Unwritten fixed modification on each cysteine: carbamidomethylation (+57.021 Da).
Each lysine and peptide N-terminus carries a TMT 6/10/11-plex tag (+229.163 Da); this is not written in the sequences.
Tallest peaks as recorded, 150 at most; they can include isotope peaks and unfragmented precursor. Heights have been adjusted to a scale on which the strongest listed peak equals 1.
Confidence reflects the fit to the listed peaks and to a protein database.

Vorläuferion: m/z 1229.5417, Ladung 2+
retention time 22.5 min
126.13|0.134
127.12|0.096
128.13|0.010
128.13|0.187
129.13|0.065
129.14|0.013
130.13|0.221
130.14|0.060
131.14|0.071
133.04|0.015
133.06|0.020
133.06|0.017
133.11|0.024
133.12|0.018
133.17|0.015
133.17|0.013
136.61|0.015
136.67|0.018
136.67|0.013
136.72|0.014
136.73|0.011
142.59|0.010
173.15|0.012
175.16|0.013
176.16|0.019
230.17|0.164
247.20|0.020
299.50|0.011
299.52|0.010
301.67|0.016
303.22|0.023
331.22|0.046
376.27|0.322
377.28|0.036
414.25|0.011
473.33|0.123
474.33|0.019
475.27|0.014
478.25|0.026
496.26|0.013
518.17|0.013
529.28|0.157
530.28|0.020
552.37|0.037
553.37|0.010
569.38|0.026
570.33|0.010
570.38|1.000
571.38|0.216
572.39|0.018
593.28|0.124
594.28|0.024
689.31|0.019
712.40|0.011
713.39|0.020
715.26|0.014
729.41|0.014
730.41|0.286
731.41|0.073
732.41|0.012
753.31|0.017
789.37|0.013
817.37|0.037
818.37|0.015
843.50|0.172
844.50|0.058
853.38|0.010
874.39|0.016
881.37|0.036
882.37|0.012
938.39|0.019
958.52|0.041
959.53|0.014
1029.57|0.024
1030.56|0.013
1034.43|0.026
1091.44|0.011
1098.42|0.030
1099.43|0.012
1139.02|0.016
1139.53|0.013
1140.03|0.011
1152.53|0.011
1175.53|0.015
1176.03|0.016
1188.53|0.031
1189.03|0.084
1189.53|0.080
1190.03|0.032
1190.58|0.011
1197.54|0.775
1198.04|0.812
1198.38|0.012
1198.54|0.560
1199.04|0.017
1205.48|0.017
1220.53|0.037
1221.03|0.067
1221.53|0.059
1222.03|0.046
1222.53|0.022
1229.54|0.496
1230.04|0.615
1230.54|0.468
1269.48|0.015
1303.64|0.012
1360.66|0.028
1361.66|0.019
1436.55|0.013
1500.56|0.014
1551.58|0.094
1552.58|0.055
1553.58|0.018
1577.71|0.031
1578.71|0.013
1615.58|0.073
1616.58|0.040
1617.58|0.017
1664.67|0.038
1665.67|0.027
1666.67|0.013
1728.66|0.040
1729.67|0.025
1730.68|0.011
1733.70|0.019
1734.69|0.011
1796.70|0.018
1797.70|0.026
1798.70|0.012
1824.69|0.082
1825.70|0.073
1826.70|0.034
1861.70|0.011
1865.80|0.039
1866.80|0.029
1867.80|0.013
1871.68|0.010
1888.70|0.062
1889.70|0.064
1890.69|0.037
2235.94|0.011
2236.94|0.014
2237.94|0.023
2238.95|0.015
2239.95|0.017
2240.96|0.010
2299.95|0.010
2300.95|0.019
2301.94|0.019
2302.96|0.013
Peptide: TM[+15.9949]DCQGCGNCADICPPK
Conf.: very strong
Theoretical neutral mass: 2457.0621 Da
Protein's organism: Oceanidesulfovibrio marinus
Precursor neutral mass: 2457.069 Da
Peptide ends: one end was not made by the enzyme
Residues whose order the peaks leave open: none
Annotated peaks:
m/z 126.13: tag reporter
m/z 127.12: tag reporter
m/z 128.13: tag reporter
m/z 128.13: tag reporter
m/z 129.13: tag reporter
m/z 129.14: tag reporter
m/z 130.13: tag reporter
m/z 130.14: tag reporter
m/z 131.14: tag reporter
m/z 133.04: imm C(cam)
m/z 230.17: tag ion
m/z 303.22: a1
m/z 331.22: b1
m/z 376.27: y1
m/z 377.28: y1 13C
m/z 414.25: b2-CH4SO
m/z 473.33: y2
m/z 474.33: y2 13C
m/z 478.25: b2
m/z 529.28: b3-CH4SO
m/z 530.28: b3-CH4SO 13C
m/z 552.37: y3-H2O
m/z 553.37: y3-H2O 13C
m/z 570.38: y3
m/z 571.38: y3 13C
m/z 572.39: y3 13C2
m/z 593.28: b3
m/z 594.28: b3 13C
m/z 689.31: b4-CH4SO
m/z 712.40: y4-H2O
m/z 713.39: y4-NH3
m/z 730.41: y4
m/z 731.41: y4 13C
m/z 732.41: y4 13C2
m/z 753.31: b4
m/z 817.37: b5-CH4SO
m/z 818.37: b5-CH4SO 13C
m/z 843.50: y5
m/z 844.50: y5 13C
m/z 853.38: y13^2
m/z 874.39: b6-CH4SO
m/z 881.37: b5
m/z 882.37: b5 13C
m/z 938.39: b6
m/z 958.52: y6
m/z 959.53: y6 13C
m/z 1029.57: y7
m/z 1034.43: b7-CH4SO
m/z 1091.44: b8-CH4SO
m/z 1098.42: b7
m/z 1099.43: b7 13C
m/z 1197.54: prec-CH4SO^2
m/z 1198.04: prec-CH4SO^2 13C
m/z 1198.54: prec-CH4SO^2 13C2
m/z 1199.04: prec-CH4SO^2 13C3
m/z 1205.48: b9-CH4SO
m/z 1220.53: prec-H2O^2
m/z 1221.03: prec-NH3^2
m/z 1221.53: prec-NH3^2 13C
m/z 1222.03: prec-NH3^2 13C2
m/z 1222.53: prec-NH3^2 13C3
m/z 1229.54: prec^2
m/z 1230.04: prec^2 13C
m/z 1230.54: prec^2 13C2
m/z 1269.48: b9
m/z 1303.64: y9
m/z 1360.66: y10
m/z 1361.66: y10 13C
m/z 1436.55: b11-CH4SO
m/z 1500.56: b11
m/z 1551.58: b12-CH4SO
m/z 1552.58: b12-CH4SO 13C
m/z 1553.58: b12-CH4SO 13C2
m/z 1577.71: y12
m/z 1578.71: y12 13C
m/z 1615.58: b12
m/z 1616.58: b12 13C
m/z 1617.58: b12 13C2
m/z 1664.67: b13-CH4SO
m/z 1665.67: b13-CH4SO 13C
m/z 1666.67: b13-CH4SO 13C2
m/z 1728.66: b13
m/z 1729.67: b13 13C
m/z 1730.68: b13 13C2
m/z 1824.69: b14-CH4SO
m/z 1825.70: b14-CH4SO 13C
m/z 1826.70: b14-CH4SO 13C2
m/z 1865.80: y14
m/z 1866.80: y14 13C
m/z 1867.80: y14 13C2
m/z 1871.68: b14-NH3
m/z 1888.70: b14
m/z 1889.70: b14 13C

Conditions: Material from Oceanidesulfovibrio marinus was analysed. Experimental condition: run type: fraction series; strain: CS1; material: cells. Digestion protease: trypsin. Instrument = Q Exactive Plus; fragmentation = HCD.